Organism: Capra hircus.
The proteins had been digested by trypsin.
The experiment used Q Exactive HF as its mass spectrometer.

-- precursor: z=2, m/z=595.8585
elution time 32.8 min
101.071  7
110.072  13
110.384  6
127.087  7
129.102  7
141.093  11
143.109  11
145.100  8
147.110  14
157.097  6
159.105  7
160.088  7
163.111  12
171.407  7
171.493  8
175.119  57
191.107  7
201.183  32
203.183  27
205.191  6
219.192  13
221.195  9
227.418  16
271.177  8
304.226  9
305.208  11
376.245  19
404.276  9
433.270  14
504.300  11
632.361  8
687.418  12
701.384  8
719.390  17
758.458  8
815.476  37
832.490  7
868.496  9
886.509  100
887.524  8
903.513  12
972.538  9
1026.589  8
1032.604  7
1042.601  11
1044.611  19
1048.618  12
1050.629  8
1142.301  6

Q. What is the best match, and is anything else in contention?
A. [iTRAQ8plex]-AGAGASLALR - 99%

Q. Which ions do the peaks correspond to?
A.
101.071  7 n/a
110.072  13 n/a
110.384  6 n/a
127.087  7 n/a
129.102  7 n/a
141.093  11 n/a
143.109  11 n/a
145.100  8 n/a
147.110  14 n/a
157.097  6 n/a
159.105  7 n/a
160.088  7 n/a
163.111  12 n/a
171.407  7 n/a
171.493  8 n/a
175.119  57 y1
191.107  7 n/a
201.183  32 n/a
203.183  27 n/a
205.191  6 n/a
219.192  13 n/a
221.195  9 n/a
227.418  16 n/a
271.177  8 y2-NH3
304.226  9 n/a
305.208  11 n/a
376.245  19 b1
404.276  9 n/a
433.270  14 b2
504.300  11 b3
632.361  8 b5
687.418  12 y7
701.384  8 b6-H2O
719.390  17 b6
758.458  8 y8
815.476  37 y9
832.490  7 b7
868.496  9 n/a
886.509  100 n/a
887.524  8 n/a
903.513  12 b8
972.538  9 n/a
1026.589  8 n/a
1032.604  7 n/a
1042.601  11 n/a
1044.611  19 n/a
1048.618  12 n/a
1050.629  8 n/a
1142.301  6 n/a